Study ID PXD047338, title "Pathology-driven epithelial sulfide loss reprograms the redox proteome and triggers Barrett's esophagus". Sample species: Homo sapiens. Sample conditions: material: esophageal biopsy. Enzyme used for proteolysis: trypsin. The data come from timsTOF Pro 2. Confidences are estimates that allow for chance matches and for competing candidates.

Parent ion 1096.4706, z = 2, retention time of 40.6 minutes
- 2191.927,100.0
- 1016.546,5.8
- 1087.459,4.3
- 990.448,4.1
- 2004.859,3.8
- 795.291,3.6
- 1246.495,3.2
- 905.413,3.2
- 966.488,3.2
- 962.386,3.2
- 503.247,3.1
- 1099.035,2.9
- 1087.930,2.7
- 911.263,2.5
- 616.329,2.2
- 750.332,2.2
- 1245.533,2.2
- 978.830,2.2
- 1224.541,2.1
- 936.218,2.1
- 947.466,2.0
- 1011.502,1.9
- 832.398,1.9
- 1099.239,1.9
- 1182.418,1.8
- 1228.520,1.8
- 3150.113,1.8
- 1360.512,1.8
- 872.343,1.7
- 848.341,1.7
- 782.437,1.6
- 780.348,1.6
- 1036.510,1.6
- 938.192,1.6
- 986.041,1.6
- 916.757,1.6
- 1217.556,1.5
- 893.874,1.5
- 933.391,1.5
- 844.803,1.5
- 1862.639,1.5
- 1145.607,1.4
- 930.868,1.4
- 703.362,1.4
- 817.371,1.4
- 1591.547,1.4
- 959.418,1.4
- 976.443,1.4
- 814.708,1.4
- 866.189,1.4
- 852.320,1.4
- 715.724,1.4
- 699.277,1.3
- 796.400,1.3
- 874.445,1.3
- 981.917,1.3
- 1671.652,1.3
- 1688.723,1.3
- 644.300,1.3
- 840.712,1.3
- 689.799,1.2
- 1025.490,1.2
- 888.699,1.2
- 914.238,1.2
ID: TSSLNLSEDPEGGGDNNDSQR [high]
Calculated monoisotopic mass: 2190.9261 Da | Mass error: +0.2 ppm | Explained intensity: 55% | From protein: Roquin-1 (RC3H1, Q5TC82) | Species: Homo sapiens | Precursor neutral mass: 2190.927 Da | Residues whose order the peaks leave open: T1-N5, P10-G12, D15-R21
Peak identities: 2191.93 = precursor, 1087.46 = precursor-H2O^2+, 962.39 = y9, 503.25 = b5, 616.33 = b6, 1245.53 = y12, 832.40 = b8, 1360.51 = y13, 848.34 = y7, 893.87 = y17-NH3^2+, 703.36 = b7, 1671.65 = y16-H2O